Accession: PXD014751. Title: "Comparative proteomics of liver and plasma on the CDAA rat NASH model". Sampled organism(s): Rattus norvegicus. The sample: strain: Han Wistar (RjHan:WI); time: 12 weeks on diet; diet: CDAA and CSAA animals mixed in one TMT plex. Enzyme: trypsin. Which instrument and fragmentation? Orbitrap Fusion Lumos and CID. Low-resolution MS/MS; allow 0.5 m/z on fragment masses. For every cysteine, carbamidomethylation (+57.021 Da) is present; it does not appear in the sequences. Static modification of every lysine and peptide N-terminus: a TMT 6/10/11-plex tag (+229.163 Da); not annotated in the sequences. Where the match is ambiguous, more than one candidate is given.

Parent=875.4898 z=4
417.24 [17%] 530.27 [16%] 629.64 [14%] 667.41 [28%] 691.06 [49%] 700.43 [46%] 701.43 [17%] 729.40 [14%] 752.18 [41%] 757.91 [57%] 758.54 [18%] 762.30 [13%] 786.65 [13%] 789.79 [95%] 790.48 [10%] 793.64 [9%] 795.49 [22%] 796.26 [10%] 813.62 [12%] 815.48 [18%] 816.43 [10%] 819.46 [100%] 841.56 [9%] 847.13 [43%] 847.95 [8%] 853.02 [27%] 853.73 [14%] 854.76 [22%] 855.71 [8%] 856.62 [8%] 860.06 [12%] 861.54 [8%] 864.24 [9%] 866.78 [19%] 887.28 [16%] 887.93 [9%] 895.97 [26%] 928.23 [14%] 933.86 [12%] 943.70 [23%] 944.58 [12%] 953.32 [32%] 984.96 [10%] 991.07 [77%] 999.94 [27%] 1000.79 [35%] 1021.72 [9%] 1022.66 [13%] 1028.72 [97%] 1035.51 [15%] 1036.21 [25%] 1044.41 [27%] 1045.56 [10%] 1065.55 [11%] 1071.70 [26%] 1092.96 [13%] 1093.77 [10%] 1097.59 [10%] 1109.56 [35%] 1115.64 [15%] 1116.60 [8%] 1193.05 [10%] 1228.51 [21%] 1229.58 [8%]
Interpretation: AAIISAEGDSKAAELIANSLATAGDGLIELR (confident)
Chemical formula: C146[13C]8H262N38[15N]2O51
Calculated mass: 3497.9347 Da
Mass error: -1.3 ppm
Explained intensity: 20%
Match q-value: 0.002
Observed mass: 3497.930 Da
Peak annotations:
417.24 [17%][y_3] 530.27 [16%][y_4] 629.64 [14%][?] 667.41 [28%][b_5-18] 691.06 [49%][?] 700.43 [46%][y_6] 701.43 [17%][y_6 13C] 729.40 [14%][?] 752.18 [41%][?] 757.91 [57%][?] 758.54 [18%][?] 762.30 [13%][?] 786.65 [13%][?] 789.79 [95%][?] 790.48 [10%][?] 793.64 [9%][?] 795.49 [22%][?] 796.26 [10%][?] 813.62 [12%][?] 815.48 [18%][y_7] 816.43 [10%][y_7 13C] 819.46 [100%][?] 841.56 [9%][?] 847.13 [43%][?] 847.95 [8%][?] 853.02 [27%][?] 853.73 [14%][?] 854.76 [22%][?] 855.71 [8%][?] 856.62 [8%][?] 860.06 [12%][?] 861.54 [8%][?] 864.24 [9%][y_17(2+)] 866.78 [19%][?] 887.28 [16%][?] 887.93 [9%][?] 895.97 [26%][?] 928.23 [14%][?] 933.86 [12%][?] 943.70 [23%][b_15(2+) or y_9] 944.58 [12%][?] 953.32 [32%][?] 984.96 [10%][?] 991.07 [77%][?] 999.94 [27%][?] 1000.79 [35%][?] 1021.72 [9%][?] 1022.66 [13%][?] 1028.72 [97%][?] 1035.51 [15%][b_17(2+)] 1036.21 [25%][?] 1044.41 [27%][y_10] 1045.56 [10%][y_10 13C] 1065.55 [11%][?] 1071.70 [26%][?] 1092.96 [13%][?] 1093.77 [10%][?] 1097.59 [10%][y_11-18] 1109.56 [35%][?] 1115.64 [15%][y_11] 1116.60 [8%][y_11 13C] 1193.05 [10%][?] 1228.51 [21%][y_12 or b_21(2+)] 1229.58 [8%][?]